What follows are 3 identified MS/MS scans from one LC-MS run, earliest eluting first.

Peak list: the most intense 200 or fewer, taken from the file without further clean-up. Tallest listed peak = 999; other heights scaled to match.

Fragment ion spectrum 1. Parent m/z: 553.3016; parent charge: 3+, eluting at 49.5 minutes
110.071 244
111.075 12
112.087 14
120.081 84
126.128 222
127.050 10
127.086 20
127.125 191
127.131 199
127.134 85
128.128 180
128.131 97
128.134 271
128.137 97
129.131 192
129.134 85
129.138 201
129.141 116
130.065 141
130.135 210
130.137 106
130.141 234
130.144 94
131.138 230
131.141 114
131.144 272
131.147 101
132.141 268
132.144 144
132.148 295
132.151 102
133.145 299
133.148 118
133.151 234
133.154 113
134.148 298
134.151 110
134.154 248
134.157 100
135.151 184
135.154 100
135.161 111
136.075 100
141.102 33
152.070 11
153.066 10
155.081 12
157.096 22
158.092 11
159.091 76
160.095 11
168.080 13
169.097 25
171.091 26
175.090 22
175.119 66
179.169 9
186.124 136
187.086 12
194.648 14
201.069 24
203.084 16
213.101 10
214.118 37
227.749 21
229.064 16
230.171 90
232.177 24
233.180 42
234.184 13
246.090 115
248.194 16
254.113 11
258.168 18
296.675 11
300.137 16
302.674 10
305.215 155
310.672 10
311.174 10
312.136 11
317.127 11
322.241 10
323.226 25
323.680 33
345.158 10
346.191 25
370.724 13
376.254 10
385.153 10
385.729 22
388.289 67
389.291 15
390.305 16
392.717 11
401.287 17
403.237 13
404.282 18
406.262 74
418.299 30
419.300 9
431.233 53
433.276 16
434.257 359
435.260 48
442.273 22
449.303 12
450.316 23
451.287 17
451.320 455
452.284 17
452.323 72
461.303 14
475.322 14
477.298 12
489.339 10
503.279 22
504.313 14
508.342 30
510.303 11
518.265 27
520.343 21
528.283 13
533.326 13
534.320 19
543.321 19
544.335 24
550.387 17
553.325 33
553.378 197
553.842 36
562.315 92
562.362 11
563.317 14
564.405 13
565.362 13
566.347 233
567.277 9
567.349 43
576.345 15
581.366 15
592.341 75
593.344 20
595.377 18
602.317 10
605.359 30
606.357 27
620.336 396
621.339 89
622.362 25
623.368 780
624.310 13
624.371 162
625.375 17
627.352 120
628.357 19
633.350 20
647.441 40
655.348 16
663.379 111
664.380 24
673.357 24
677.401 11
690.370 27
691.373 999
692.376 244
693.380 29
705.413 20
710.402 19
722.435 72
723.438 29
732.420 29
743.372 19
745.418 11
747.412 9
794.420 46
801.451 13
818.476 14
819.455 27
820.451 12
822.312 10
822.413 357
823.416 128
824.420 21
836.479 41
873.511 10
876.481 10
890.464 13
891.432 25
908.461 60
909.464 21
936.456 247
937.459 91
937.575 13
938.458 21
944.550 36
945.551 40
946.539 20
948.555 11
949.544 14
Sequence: (+304.21)-EWAMNVGDK(+304.21) (near certain, 99%)
Modifications: a TMTpro tag on the N-terminus and a TMTpro tag on K9; Molecular formula: C61[13C]14H118N14[15N]4O21S; Theoretical neutral mass: 1656.8791 Da; Source protein: Catechol O-methyltransferase (COMT, P21964); Order not shown by the fragments: none
Labelled peaks: 126.128 -> tag reporter, 127.125 -> tag reporter, 127.131 -> tag reporter, 127.134 -> tag reporter, 128.128 -> tag reporter, 128.131 -> tag reporter, 128.134 -> tag reporter, 128.137 -> tag reporter, 129.131 -> tag reporter, 129.134 -> tag reporter, 129.138 -> tag reporter, 129.141 -> tag reporter, 130.135 -> tag reporter, 130.137 -> tag reporter, 130.141 -> tag reporter, 130.144 -> tag reporter, 131.138 -> tag reporter, 131.141 -> tag reporter, 131.144 -> tag reporter, 131.147 -> tag reporter, 132.141 -> tag reporter, 132.144 -> tag reporter, 132.148 -> tag reporter, 132.151 -> tag reporter, 133.145 -> tag reporter, 133.148 -> tag reporter, 133.151 -> tag reporter, 133.154 -> tag reporter, 134.148 -> tag reporter, 134.151 -> tag reporter, 134.154 -> tag reporter, 134.157 -> tag reporter, 135.151 -> tag reporter, 135.154 -> tag reporter, 135.161 -> tag reporter, 157.096 -> int VG, 159.091 -> imm(W), 160.095 -> imm(W) isotope, 175.090 -> int AM-CO, 186.124 -> int NV-CO, 203.084 -> int AM, 214.118 -> int NV, 246.090 -> int MN, 305.215 -> whole tag, 317.127 -> int AMN, 345.158 -> int MNV, 406.262 -> a1, 434.257 -> b1, 435.260 -> b1 isotope, 451.320 -> y1, 452.323 -> y1 isotope, 566.347 -> y2, 567.349 -> y2 isotope, 592.341 -> a2, 593.344 -> a2 isotope, 605.359 -> y3-H2O, 620.336 -> b2, 621.339 -> b2 isotope, 623.368 -> y3, 624.371 -> y3 isotope, 625.375 -> y3 2nd isotope, 663.379 -> a3, 664.380 -> a3 isotope, 673.357 -> b3-H2O, 691.373 -> b3, 692.376 -> b3 isotope, 693.380 -> b3 2nd isotope, 705.413 -> y4-NH3, 722.435 -> y4, 723.438 -> y4 isotope, 794.420 -> a4, 818.476 -> y5-H2O, 819.455 -> y5-NH3, 820.451 -> y5-NH3 isotope, 822.413 -> b4, 823.416 -> b4 isotope, 824.420 -> b4 2nd isotope, 836.479 -> y5, 908.461 -> a5, 909.464 -> a5 isotope, 936.456 -> b5, 937.459 -> b5 isotope, 938.458 -> b5 2nd isotope

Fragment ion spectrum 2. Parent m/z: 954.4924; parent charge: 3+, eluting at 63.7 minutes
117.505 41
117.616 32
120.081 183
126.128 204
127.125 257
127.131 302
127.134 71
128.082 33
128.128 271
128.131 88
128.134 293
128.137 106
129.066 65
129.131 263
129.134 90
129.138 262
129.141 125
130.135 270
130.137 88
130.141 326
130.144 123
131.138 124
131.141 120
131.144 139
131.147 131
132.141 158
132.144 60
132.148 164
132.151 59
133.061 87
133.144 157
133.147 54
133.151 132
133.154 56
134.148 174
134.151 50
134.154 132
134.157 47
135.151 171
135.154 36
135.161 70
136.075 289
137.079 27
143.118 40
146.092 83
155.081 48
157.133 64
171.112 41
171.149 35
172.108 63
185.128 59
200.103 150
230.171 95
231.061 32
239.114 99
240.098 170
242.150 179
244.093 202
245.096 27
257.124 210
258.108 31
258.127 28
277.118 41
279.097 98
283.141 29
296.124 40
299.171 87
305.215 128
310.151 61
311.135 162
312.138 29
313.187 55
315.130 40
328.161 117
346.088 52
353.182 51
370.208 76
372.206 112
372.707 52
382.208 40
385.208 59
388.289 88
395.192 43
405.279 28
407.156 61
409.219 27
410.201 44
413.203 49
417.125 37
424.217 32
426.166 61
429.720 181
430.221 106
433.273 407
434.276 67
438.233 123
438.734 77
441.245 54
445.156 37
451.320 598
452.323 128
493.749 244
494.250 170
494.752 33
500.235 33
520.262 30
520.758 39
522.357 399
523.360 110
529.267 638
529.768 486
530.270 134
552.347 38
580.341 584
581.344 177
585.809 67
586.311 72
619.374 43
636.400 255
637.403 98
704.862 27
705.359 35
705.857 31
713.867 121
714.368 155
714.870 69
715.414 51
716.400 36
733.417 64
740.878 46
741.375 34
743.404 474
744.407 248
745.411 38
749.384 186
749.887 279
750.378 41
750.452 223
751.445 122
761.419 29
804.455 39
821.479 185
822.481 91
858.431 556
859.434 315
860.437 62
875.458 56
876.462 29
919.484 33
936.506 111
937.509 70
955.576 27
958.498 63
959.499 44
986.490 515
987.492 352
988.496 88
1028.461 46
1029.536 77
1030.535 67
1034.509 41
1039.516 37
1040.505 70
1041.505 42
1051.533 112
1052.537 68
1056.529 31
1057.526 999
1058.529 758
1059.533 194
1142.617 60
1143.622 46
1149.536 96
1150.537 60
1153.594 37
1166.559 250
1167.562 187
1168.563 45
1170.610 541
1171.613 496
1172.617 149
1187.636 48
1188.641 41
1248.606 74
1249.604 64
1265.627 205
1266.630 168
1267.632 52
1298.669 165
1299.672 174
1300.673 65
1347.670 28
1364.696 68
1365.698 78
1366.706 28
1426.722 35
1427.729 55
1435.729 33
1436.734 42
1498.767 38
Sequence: (+304.21)-QFYDQALQQAVVDDDANNAK(+304.21) (near certain, 99%)
Modifications: a TMTpro tag on the N-terminus and a TMTpro tag on K20; Molecular formula: C112[13C]14H195N29[15N]4O42; Theoretical neutral mass: 2860.4488 Da; Source protein: CD81 antigen (CD81, P60033); Order not shown by the fragments: A16-N17
Labelled peaks: 120.081 -> imm(F), 126.128 -> tag reporter, 127.125 -> tag reporter, 127.131 -> tag reporter, 127.134 -> tag reporter, 128.128 -> tag reporter, 128.131 -> tag reporter, 128.134 -> tag reporter, 128.137 -> tag reporter, 129.131 -> tag reporter, 129.134 -> tag reporter, 129.138 -> tag reporter, 129.141 -> tag reporter, 130.135 -> tag reporter, 130.137 -> tag reporter, 130.141 -> tag reporter, 130.144 -> tag reporter, 131.138 -> tag reporter, 131.141 -> tag reporter, 131.144 -> tag reporter, 131.147 -> tag reporter, 132.141 -> tag reporter, 132.144 -> tag reporter, 132.148 -> tag reporter, 132.151 -> tag reporter, 133.144 -> tag reporter, 133.147 -> tag reporter, 133.151 -> tag reporter, 133.154 -> tag reporter, 134.148 -> tag reporter, 134.151 -> tag reporter, 134.154 -> tag reporter, 134.157 -> tag reporter, 135.151 -> tag reporter, 135.154 -> tag reporter, 135.161 -> tag reporter, 136.075 -> imm(Y), 137.079 -> imm(Y) isotope, 143.118 -> int AV-CO, 157.133 -> int AL-CO, 171.112 -> int AV, 172.108 -> int QA-CO, 185.128 -> int AL, 200.103 -> int QA, 231.061 -> int DD, 242.150 -> int LQ, 244.093 -> int DQ, 245.096 -> int DQ isotope, 257.124 -> int QQ, 258.127 -> int QQ isotope, 279.097 -> int YD, 299.171 -> int QAV, 305.215 -> whole tag, 313.187 -> int QAL, 315.130 -> int DQA, 328.161 -> int QQA, 346.088 -> int DDD, 370.208 -> int LQQ, 385.208 -> int AVVD, 405.279 -> a1, 407.156 -> int YDQ, 417.125 -> int DDDA, 426.166 -> int FYD, 433.273 -> b1, 434.276 -> b1 isotope, 441.245 -> int QALQ, 445.156 -> int VDDD, 451.320 -> y1, 452.323 -> y1 isotope, 522.357 -> y2, 523.360 -> y2 isotope, 552.347 -> a2, 580.341 -> b2, 581.344 -> b2 isotope, 619.374 -> y3-NH3, 636.400 -> y3, 637.403 -> y3 isotope, 715.414 -> a3, 733.417 -> y4-NH3, 743.404 -> b3, 744.407 -> b3 isotope, 745.411 -> b3 2nd isotope, 804.455 -> y5-NH3, 821.479 -> y5, 822.481 -> y5 isotope, 858.431 -> b4, 859.434 -> b4 isotope, 860.437 -> b4 2nd isotope, 919.484 -> y6-NH3, 936.506 -> y6, 937.509 -> y6 isotope, 958.498 -> a5, 959.499 -> a5 isotope, 986.490 -> b5, 987.492 -> b5 isotope, 988.496 -> b5 2nd isotope, 1029.536 -> a6, 1030.535 -> a6 isotope, 1034.509 -> y7-NH3, 1039.516 -> b6-H2O, 1040.505 -> b6-NH3, 1041.505 -> b6-NH3 isotope, 1051.533 -> y7, 1052.537 -> y7 isotope, 1057.526 -> b6, 1058.529 -> b6 isotope, 1059.533 -> b6 2nd isotope, 1142.617 -> a7, 1143.622 -> a7 isotope, 1149.536 -> y8-NH3, 1150.537 -> y8-NH3 isotope, 1153.594 -> b7-NH3, 1166.559 -> y8, 1167.562 -> y8 isotope, 1168.563 -> y8 2nd isotope, 1170.610 -> b7, 1171.613 -> b7 isotope, 1172.617 -> b7 2nd isotope, 1248.606 -> y9-NH3, 1249.604 -> y9-NH3 isotope, 1265.627 -> y9, 1266.630 -> y9 isotope, 1267.632 -> y9 2nd isotope, 1298.669 -> b8, 1299.672 -> b8 isotope, 1300.673 -> b8 2nd isotope, 1347.670 -> y10-NH3, 1364.696 -> y10, 1365.698 -> y10 isotope, 1366.706 -> y10 2nd isotope, 1426.722 -> b9, 1427.729 -> b9 isotope, 1435.729 -> y11, 1436.734 -> y11 isotope

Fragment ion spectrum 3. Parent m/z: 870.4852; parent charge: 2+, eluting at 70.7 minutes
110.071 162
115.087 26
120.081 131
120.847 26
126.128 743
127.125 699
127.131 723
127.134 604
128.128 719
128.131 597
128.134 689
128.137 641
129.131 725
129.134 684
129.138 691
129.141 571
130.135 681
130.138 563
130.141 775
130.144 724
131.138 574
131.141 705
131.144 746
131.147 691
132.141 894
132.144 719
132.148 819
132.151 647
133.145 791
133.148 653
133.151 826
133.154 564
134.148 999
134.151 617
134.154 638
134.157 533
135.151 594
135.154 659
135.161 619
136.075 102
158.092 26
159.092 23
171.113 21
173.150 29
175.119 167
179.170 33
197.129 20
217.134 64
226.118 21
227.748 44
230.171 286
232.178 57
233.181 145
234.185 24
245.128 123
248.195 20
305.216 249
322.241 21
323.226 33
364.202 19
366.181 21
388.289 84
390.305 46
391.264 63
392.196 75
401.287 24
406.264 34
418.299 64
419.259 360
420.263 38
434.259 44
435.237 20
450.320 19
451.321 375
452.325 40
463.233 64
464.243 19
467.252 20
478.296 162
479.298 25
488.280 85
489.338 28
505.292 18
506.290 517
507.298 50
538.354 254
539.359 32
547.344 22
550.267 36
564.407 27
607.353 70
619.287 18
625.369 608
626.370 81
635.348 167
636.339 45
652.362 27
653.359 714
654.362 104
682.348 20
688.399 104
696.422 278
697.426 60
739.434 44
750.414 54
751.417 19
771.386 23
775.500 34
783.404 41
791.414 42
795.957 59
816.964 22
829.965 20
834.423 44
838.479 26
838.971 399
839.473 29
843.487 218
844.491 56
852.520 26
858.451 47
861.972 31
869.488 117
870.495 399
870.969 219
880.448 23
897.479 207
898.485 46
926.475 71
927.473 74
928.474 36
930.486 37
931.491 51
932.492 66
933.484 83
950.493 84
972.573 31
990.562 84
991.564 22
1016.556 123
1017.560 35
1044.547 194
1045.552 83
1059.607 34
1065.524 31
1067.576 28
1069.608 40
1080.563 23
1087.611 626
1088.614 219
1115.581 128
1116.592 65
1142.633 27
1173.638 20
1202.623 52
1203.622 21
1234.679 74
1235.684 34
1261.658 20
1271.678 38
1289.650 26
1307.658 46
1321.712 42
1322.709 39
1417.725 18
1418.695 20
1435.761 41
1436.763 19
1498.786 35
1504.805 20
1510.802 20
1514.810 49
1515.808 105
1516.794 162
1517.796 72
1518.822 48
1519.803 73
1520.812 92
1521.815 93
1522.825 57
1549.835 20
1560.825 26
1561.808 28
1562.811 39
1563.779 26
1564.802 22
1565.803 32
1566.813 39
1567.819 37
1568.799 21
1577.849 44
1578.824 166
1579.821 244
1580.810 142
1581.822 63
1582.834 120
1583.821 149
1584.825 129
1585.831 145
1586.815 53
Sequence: (+304.21)-NSFPFFASSK(+304.21) (near certain, 99%)
Modifications: a TMTpro tag on the N-terminus and a TMTpro tag on K10; Molecular formula: C70[13C]14H124N14[15N]4O21; Theoretical neutral mass: 1738.9540 Da; Source protein: Rapamycin-insensitive companion of mTOR (RICTOR, Q6R327); Order not shown by the fragments: none
Labelled peaks: 120.081 -> imm(F), 126.128 -> tag reporter, 127.125 -> tag reporter, 127.131 -> tag reporter, 127.134 -> tag reporter, 128.128 -> tag reporter, 128.131 -> tag reporter, 128.134 -> tag reporter, 128.137 -> tag reporter, 129.131 -> tag reporter, 129.134 -> tag reporter, 129.138 -> tag reporter, 129.141 -> tag reporter, 130.135 -> tag reporter, 130.138 -> tag reporter, 130.141 -> tag reporter, 130.144 -> tag reporter, 131.138 -> tag reporter, 131.141 -> tag reporter, 131.144 -> tag reporter, 131.147 -> tag reporter, 132.141 -> tag reporter, 132.144 -> tag reporter, 132.148 -> tag reporter, 132.151 -> tag reporter, 133.145 -> tag reporter, 133.148 -> tag reporter, 133.151 -> tag reporter, 133.154 -> tag reporter, 134.148 -> tag reporter, 134.151 -> tag reporter, 134.154 -> tag reporter, 134.157 -> tag reporter, 135.151 -> tag reporter, 135.154 -> tag reporter, 135.161 -> tag reporter, 217.134 -> int FP-CO, 245.128 -> int FP, 305.216 -> whole tag, 366.181 -> int FFA, 391.264 -> a1, 392.196 -> int FPF, 419.259 -> b1, 420.263 -> b1 isotope, 451.321 -> y1, 452.325 -> y1 isotope, 463.233 -> int PFFA, 478.296 -> a2, 479.298 -> a2 isotope, 488.280 -> b2-H2O, 506.290 -> b2, 507.298 -> b2 isotope, 538.354 -> y2, 539.359 -> y2 isotope, 550.267 -> int PFFAS, 625.369 -> a3, 626.370 -> a3 isotope, 635.348 -> b3-H2O, 636.339 -> b3-NH3, 652.362 -> y9-H2O^2, 653.359 -> b3, 654.362 -> b3 isotope, 696.422 -> y4, 697.426 -> y4 isotope, 750.414 -> b4, 751.417 -> b4 isotope, 843.487 -> y5, 844.491 -> y5 isotope, 861.972 -> prec-NH3^2, 869.488 -> a5, 880.448 -> b5-NH3, 897.479 -> b5, 898.485 -> b5 isotope, 990.562 -> y6, 991.564 -> y6 isotope, 1016.556 -> a6, 1017.560 -> a6 isotope, 1044.547 -> b6, 1045.552 -> b6 isotope, 1069.608 -> y7-H2O, 1087.611 -> y7, 1088.614 -> y7 isotope, 1115.581 -> b7, 1116.592 -> b7 isotope, 1202.623 -> b8, 1203.622 -> b8 isotope, 1234.679 -> y8, 1235.684 -> y8 isotope, 1261.658 -> a9, 1289.650 -> b9, 1321.712 -> y9, 1322.709 -> y9 isotope

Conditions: Derived from Homo sapiens. Sample conditions: material: cells. Proteins were digested with trypsin. Ion dissociation was performed by HCD.